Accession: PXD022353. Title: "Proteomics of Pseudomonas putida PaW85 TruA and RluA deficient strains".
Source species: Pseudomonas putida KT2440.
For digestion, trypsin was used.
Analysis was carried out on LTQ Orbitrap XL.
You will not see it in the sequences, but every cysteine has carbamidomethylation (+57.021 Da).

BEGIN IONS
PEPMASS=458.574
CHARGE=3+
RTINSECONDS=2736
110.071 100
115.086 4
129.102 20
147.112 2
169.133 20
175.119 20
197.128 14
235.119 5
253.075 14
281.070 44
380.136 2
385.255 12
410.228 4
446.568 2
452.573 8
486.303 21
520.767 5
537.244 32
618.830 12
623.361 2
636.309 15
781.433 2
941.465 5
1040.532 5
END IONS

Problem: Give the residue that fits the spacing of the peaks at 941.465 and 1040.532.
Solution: The step is 99.067; valine (V) has residue mass 99.068 and matches it.

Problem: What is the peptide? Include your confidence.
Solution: HPVVCSAHTPLR [99%]

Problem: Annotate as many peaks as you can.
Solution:
y1 +R: 175.119
y3 +PL: 385.255
y4 +T: 486.303
y5 +H: 623.361
y7 +SA: 781.433
y8 +C: 941.465
y9 +V: 1040.532
y9²⁺: 520.767
y11²⁺ +PV: 618.830
b2 +HP: 235.119
precursor-H2O³⁺: 452.573
int(PV-CO): 169.133
int(PV): 197.128
imm. H: 110.071

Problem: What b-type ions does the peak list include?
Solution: b2.

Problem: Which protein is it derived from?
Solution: CBS domain protein (PP_0354, Q88QY0), residues 186 to 197.